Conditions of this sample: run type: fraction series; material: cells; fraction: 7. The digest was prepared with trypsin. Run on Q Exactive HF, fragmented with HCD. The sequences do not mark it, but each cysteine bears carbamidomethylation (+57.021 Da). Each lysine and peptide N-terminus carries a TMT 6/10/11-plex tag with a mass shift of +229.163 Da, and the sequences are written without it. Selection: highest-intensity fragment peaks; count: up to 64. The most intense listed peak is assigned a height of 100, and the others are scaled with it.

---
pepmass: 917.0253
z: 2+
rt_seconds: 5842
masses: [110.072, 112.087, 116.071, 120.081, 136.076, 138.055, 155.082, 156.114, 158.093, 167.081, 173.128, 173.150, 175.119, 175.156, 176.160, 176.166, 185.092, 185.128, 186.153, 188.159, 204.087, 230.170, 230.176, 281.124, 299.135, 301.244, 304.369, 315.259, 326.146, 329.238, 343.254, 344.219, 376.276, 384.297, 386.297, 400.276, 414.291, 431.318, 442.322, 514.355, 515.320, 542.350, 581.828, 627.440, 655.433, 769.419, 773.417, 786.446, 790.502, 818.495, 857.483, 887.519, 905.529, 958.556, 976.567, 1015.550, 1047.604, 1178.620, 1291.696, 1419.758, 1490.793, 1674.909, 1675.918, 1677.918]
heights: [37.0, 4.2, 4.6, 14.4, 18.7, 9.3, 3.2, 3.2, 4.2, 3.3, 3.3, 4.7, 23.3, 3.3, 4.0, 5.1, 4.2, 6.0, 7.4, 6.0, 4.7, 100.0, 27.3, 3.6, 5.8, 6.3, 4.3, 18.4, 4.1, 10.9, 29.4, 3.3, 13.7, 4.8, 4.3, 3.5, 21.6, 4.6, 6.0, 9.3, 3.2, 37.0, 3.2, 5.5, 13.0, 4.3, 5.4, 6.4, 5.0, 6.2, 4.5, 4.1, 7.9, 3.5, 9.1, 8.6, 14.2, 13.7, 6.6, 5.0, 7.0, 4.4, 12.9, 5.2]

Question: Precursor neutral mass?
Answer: A neutral mass of 1832.036 Da follows from (m/z − 1.00728) × 2.

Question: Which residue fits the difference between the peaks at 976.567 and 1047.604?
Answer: Taking the difference yields 71.037, in agreement with alanine (A), residue mass 71.037.

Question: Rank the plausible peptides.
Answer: LAQLYSAAPSNSLIR, 99%

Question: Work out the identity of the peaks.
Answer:
imm R-17	112.087
imm Y	136.076
y1-17	158.093
PS-18 internal	167.081
y1	175.119
PS internal	185.092
tag ion	230.170
PSN-18 internal	281.124
PSN internal	299.135
a1	315.259
b1	343.254
a2	386.297
b2	414.291
a3	514.355
b3	542.350
a4	627.440
b4	655.433
y7-17	769.419
y7	786.446
a5	790.502
b5	818.495
y8	857.483
b6-18	887.519
b6	905.529
b7-18	958.556
b7	976.567
y10	1015.550
b8	1047.604
y11	1178.620
y12	1291.696
y13	1419.758
y14	1490.793